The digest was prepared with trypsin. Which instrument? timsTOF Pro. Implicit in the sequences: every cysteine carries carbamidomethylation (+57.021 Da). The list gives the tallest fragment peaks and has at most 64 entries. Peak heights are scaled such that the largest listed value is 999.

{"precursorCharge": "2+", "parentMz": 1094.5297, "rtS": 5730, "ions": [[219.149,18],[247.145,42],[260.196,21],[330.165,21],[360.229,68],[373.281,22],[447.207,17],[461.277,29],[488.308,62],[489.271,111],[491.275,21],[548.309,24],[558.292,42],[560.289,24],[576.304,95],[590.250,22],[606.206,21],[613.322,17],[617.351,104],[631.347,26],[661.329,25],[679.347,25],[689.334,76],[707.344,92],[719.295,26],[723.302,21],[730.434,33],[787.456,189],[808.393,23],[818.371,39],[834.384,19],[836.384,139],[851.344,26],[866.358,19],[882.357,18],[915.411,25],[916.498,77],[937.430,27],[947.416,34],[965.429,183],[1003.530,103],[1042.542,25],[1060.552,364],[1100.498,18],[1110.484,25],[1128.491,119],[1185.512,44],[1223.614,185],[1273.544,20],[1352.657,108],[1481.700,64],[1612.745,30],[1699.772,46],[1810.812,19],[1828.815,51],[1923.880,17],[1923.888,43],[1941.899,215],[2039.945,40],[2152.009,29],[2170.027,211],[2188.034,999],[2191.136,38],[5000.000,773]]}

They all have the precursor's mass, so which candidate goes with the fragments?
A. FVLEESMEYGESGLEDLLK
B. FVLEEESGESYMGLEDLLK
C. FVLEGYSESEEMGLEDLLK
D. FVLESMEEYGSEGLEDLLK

The answer is D. Series b and y, matched ions: 20 for A, 13 for B, 12 for C and 25 for D.

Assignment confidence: almost certain
Marked peaks:
a2: 219.149
b2: 247.145
y2: 260.196
LES internal: 330.165
b3: 360.229
y3: 373.281
a4: 461.277
y4: 488.308
b4: 489.271
a5: 548.309
b5-H2O: 558.292
b5: 576.304
y5: 617.351
a6: 679.347
b6-H2O: 689.334
b6: 707.344
y6: 730.434
y7: 787.456
a7: 808.393
b7-H2O: 818.371
b7: 836.384
y8: 916.498
a8: 937.430
b8-H2O: 947.416
b8: 965.429
y9: 1003.530
y10-H2O: 1042.542
y10: 1060.552
a9: 1100.498
b9-H2O: 1110.484
b9: 1128.491
b10: 1185.512
y11: 1223.614
y12: 1352.657
y13: 1481.700
y14: 1612.745
y15: 1699.772
y16-H2O: 1810.812
y16: 1828.815
y17-H2O: 1923.888
y17: 1941.899
precursor: 2188.034